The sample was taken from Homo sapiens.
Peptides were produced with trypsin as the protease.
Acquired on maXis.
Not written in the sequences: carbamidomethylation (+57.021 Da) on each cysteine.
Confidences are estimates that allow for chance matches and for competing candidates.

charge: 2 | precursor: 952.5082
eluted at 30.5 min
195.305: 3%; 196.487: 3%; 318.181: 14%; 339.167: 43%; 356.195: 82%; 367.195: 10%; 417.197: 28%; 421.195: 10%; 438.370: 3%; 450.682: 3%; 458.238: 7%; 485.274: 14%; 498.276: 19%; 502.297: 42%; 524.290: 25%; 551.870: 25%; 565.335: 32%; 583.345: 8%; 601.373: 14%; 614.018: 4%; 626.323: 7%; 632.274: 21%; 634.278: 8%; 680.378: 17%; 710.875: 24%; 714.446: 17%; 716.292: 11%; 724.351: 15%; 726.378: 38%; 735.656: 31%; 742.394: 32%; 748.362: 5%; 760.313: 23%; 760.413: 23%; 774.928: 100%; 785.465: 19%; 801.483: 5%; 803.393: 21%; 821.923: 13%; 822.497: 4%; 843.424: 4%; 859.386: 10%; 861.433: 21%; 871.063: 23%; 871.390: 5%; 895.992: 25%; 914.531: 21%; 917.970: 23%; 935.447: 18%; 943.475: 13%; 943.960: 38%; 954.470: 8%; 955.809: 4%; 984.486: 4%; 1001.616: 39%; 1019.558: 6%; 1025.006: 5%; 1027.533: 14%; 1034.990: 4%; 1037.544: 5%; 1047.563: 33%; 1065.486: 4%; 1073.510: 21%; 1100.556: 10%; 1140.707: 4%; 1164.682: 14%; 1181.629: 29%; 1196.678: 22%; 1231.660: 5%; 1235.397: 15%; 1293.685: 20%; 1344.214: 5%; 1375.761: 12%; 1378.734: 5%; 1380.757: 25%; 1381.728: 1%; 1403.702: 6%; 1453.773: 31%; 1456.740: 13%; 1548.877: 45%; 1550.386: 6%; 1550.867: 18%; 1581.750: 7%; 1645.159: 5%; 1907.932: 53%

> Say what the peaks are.
318.181 [y3], 502.297 [y5], 601.373 [y6], 714.446 [y7], 801.483 [y8], 1001.616 [y10], 1164.682 [y11], 1293.685 [y12], 1380.757 [y13], 726.378 [y14^2+], 774.928 [y15^2+], 356.195 [b3], 524.290 [b5], 485.274 [y5-17], 339.167 [b3-17], 1456.740 [b14-17]

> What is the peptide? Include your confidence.
1. NLQPASEYTVSLVAIKGN	0.99

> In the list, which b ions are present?
b3 and b5.

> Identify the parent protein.
Fibronectin (FN1, P02751), residues 1055 to 1072.

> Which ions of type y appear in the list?
y3, y5, y6, y7, y8, y10, y11, y12, y13, y14 and y15.